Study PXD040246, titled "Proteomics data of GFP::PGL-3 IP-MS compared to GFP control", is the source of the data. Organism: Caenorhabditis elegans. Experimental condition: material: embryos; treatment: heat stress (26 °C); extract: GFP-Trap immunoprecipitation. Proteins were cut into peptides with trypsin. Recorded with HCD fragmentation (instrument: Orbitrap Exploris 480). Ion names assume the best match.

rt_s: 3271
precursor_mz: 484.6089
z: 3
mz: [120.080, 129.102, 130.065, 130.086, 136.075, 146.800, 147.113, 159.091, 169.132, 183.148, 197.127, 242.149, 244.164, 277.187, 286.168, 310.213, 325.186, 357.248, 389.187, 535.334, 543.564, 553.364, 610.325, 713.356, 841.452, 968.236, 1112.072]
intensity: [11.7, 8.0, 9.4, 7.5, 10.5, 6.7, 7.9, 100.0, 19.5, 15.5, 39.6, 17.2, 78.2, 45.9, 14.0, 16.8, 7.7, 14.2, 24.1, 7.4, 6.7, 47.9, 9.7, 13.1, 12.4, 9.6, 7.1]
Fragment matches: 147.113 y1, 244.164 y2, 357.248 y3, 553.364 y5, 277.187 y5^2, 242.149 b3, 389.187 b4, 713.356 b8, 129.102 y1-H2O, 130.086 y1-NH3, 325.186 b4-CH4SO, 169.132 int(PV-CO), 197.127 int(PV), 310.213 int(PVI), 159.091 W immonium
Putative peptide: AGLM(+15.99)PIGGWPVIPK
Posterior probability: 99%
Modified residues: oxidation on M4 | Formula: C69H110N16O16S | Cleavages seen: 7 of 13 | Measured neutral mass: 1450.805 Da | Order taken from the database: A1-L3, P5-G8, P10-V11